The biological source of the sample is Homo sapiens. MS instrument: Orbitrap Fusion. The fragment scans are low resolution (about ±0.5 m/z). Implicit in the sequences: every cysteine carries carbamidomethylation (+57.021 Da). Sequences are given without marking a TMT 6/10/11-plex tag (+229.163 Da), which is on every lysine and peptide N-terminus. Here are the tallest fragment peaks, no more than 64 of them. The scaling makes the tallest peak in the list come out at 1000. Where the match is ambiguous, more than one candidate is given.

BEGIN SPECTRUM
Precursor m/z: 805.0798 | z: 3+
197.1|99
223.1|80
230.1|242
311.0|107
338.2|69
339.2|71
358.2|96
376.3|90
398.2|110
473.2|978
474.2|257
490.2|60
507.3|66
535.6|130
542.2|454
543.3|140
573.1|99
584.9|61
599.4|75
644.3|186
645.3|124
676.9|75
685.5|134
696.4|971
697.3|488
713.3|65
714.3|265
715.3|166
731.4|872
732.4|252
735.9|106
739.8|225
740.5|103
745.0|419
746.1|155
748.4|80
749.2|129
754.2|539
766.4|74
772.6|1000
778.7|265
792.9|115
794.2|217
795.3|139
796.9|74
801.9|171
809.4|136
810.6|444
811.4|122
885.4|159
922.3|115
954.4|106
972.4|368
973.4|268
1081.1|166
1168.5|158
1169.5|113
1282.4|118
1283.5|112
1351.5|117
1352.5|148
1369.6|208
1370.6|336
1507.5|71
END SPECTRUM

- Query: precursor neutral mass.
  The neutral mass is 2412.218 Da, from (m/z − 1.00728) × 3.

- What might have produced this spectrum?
  1. QNTASPGSPVNSHLPGS[Phospho]PK (confidence 0.99)

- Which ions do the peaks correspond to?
  - 376.3: y1
- 473.2: y2
- 697.3: y4
- 794.2: y5
- 358.2: b1
- 644.3: b4
- 731.4: b5
- 972.4: b8
- 535.6: b9++
- 1168.5: b10
- 1282.4: b11
- 1369.6: b12
- 685.5: b12++
- 754.2: b13++
- 810.6: b14++
- 542.2: y3-H3PO4
- 599.4: y4-H3PO4
- 696.4: y5-H3PO4
- 809.4: y6-H3PO4
- 792.9: y14-H3PO4++
- 713.3: b5-H2O
- 714.3: b5-NH3
- 954.4: b8-H2O
- 801.9: b14-NH3++ or b14-H2O++
- 885.4: b7 or y15++
- 772.6: precursor-H3PO4+++
- 474.2: y2 isotope
- 543.3: y3-H3PO4 isotope
- 732.4: b5 isotope
- 795.3: y5 isotope
- 973.4: b8 isotope
- 1169.5: b10 isotope
- 1283.5: b11 isotope

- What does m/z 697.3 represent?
  Peak m/z 697.3 -> y4: the last 4 residues (GSPK), charge 1+.

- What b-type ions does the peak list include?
  b1, b4, b5, b8, b9, b10, b11, b12, b13 and b14.